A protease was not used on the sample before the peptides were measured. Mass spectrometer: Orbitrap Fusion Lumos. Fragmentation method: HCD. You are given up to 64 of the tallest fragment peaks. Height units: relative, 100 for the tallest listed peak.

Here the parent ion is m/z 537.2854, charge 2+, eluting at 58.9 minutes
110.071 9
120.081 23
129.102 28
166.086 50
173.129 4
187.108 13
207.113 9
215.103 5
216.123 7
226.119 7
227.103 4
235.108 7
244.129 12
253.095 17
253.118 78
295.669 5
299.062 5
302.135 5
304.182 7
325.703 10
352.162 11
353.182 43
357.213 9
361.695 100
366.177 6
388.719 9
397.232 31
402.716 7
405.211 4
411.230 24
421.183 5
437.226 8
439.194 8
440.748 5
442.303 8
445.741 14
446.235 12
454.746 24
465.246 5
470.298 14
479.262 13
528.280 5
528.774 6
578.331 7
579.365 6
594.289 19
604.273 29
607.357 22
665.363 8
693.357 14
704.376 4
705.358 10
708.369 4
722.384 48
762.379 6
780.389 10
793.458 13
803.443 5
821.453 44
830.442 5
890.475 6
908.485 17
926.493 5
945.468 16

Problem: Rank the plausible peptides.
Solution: KDLIHDVSF - confident

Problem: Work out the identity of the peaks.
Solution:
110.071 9 imm(H)
120.081 23 imm(F)
129.102 28 unknown
166.086 50 y(1)
173.129 4 unknown
187.108 13 int VS
207.113 9 unknown
215.103 5 int DV
216.123 7 unknown
226.119 7 b(2)-H2O
227.103 4 b(2)-NH3
235.108 7 y(2)-H2O
244.129 12 b(2)
253.095 17 int HD
253.118 78 y(2)
295.669 5 b(5)-NH3 2+
299.062 5 unknown
302.135 5 int DVS
304.182 7 b(5) 2+
325.703 10 unknown
352.162 11 int HDV
353.182 43 b(6)-NH3 2+
357.213 9 b(3)
361.695 100 b(6) 2+
366.177 6 int IHD
388.719 9 unknown
397.232 31 unknown
402.716 7 b(7)-NH3 2+
405.211 4 unknown
411.230 24 b(7) 2+
421.183 5 unknown
437.226 8 unknown
439.194 8 int HDVS
440.748 5 unknown
442.303 8 a(4)
445.741 14 b(8)-H2O 2+
446.235 12 b(8)-NH3 2+
454.746 24 b(8) 2+
465.246 5 int IHDV
470.298 14 b(4)
479.262 13 int DLIH
528.280 5 precursor-H2O 2+
528.774 6 precursor-NH3 2+
578.331 7 unknown
579.365 6 a(5)
594.289 19 unknown
604.273 29 y(5)
607.357 22 b(5)
665.363 8 unknown
693.357 14 unknown
704.376 4 b(6)-H2O
705.358 10 b(6)-NH3
708.369 4 unknown
722.384 48 b(6)
762.379 6 unknown
780.389 10 unknown
793.458 13 a(7)
803.443 5 b(7)-H2O
821.453 44 b(7)
830.442 5 y(7)
890.475 6 b(8)-H2O
908.485 17 b(8)
926.493 5 unknown
945.468 16 y(8)

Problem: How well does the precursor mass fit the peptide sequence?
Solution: The calculated m/z is 537.2849, so the error is +0.9 ppm.

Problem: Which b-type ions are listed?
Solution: b2, b3, b4, b5, b6, b7 and b8.

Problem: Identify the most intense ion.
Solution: The signal at m/z 361.695 is annotated b(6) 2+: the first 6 residues (KDLIHD), charge 2+.